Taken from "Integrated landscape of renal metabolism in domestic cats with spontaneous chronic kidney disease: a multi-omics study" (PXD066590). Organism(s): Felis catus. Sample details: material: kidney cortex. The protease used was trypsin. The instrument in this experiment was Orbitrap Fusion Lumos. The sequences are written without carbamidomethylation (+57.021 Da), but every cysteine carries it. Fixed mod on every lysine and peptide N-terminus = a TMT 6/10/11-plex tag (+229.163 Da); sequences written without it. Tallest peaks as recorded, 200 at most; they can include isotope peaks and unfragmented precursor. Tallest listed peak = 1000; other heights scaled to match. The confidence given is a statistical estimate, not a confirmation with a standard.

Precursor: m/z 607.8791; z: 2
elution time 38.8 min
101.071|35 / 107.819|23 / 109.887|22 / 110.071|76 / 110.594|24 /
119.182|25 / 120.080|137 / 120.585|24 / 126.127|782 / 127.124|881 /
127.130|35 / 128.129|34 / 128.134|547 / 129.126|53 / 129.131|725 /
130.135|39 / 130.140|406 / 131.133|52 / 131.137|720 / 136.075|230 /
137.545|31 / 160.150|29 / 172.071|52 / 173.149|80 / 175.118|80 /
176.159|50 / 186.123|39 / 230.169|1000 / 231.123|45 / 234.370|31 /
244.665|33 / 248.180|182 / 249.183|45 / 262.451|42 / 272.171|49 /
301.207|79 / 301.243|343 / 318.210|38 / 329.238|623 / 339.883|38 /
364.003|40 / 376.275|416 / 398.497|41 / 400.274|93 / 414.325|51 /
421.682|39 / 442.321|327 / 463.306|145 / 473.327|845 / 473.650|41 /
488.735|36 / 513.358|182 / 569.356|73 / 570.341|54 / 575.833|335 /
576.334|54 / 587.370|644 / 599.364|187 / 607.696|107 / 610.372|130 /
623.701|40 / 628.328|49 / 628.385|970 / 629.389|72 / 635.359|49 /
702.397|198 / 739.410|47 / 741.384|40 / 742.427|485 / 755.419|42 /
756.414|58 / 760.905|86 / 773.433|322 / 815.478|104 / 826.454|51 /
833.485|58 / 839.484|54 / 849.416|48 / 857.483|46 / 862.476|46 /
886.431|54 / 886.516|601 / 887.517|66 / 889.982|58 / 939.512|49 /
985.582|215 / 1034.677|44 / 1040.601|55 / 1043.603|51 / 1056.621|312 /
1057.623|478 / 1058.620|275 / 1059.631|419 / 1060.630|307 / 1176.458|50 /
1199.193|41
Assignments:
m/z 126.13: tag reporter
m/z 127.12: tag reporter
m/z 127.13: tag reporter
m/z 128.13: tag reporter
m/z 128.13: tag reporter
m/z 129.13: tag reporter
m/z 129.13: tag reporter
m/z 130.14: tag reporter
m/z 130.14: tag reporter
m/z 131.13: tag reporter
m/z 131.14: tag reporter
m/z 230.17: intact tag
m/z 301.24: a1
m/z 329.24: b1
m/z 376.28: y1
m/z 414.33: a2
m/z 442.32: b2
m/z 473.33: y2
m/z 513.36: b3
m/z 569.36: y3-H2O
m/z 570.34: y3-NH3
m/z 587.37: y3
m/z 599.36: precursor-NH3++
m/z 610.37: b4-H2O
m/z 628.39: b4
m/z 629.39: b4 isotope
m/z 702.40: y4
m/z 742.43: b5
m/z 755.42: y5-H2O
m/z 756.41: y5-NH3
m/z 773.43: y5
m/z 839.48: b6
m/z 886.52: y6
m/z 887.52: y6 isotope
Rank 1: VLADNPK
Confidence: 99%
Lower-ranked matches: none
PTMs: only the fixed ones
Chemical formula: C49[13C]8H97N11[15N]2O15
Matched intensity: 68%
Cleavages seen: 6 of 6
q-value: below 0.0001
From protein: Enoyl-CoA delta isomerase 1 (ECI1, A0ABI7WFY7)
Protein positions: 295-301
Order not fixed by the main ion series: none